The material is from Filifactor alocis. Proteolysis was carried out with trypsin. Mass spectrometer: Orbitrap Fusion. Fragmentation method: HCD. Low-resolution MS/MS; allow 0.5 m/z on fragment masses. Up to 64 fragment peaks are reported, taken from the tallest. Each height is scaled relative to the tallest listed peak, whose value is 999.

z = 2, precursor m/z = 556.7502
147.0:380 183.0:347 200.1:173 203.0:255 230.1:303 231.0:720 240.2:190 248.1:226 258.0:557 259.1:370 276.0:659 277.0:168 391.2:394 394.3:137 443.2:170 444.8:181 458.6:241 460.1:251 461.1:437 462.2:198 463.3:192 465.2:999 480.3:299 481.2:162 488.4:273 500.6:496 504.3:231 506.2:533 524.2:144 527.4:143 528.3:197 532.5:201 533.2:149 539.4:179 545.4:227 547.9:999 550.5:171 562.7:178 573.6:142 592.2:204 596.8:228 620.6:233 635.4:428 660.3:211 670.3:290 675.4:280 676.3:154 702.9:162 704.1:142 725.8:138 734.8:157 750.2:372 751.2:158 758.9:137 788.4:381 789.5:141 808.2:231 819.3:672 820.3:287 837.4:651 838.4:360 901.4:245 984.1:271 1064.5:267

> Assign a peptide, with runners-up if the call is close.
QFSDMIDEK
Conf.: high, 99%

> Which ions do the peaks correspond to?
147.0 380 y1
183.0 347 ?
200.1 173 ?
203.0 255 ?
230.1 303 ?
231.0 720 ?
240.2 190 ?
248.1 226 a2
258.0 557 b2-H2O
259.1 370 ?
276.0 659 y2 or b2
277.0 168 ?
391.2 394 y3
394.3 137 ?
443.2 170 ?
444.8 181 ?
458.6 241 ?
460.1 251 b4-H2O
461.1 437 ?
462.2 198 ?
463.3 192 ?
465.2 999 ?
480.3 299 ?
481.2 162 ?
488.4 273 ?
500.6 496 ?
504.3 231 y4
506.2 533 ?
524.2 144 ?
527.4 143 ?
528.3 197 ?
532.5 201 ?
533.2 149 ?
539.4 179 ?
545.4 227 ?
547.9 999 precursor-H2O++
550.5 171 ?
562.7 178 ?
573.6 142 ?
592.2 204 b5-NH3
596.8 228 ?
620.6 233 ?
635.4 428 y5
660.3 211 ?
670.3 290 ?
675.4 280 ?
676.3 154 ?
702.9 162 ?
704.1 142 ?
725.8 138 ?
734.8 157 ?
750.2 372 y6
751.2 158 y6 13C
758.9 137 ?
788.4 381 ?
789.5 141 ?
808.2 231 ?
819.3 672 ?
820.3 287 ?
837.4 651 y7
838.4 360 y7 13C
901.4 245 ?
984.1 271 ?
1064.5 267 ?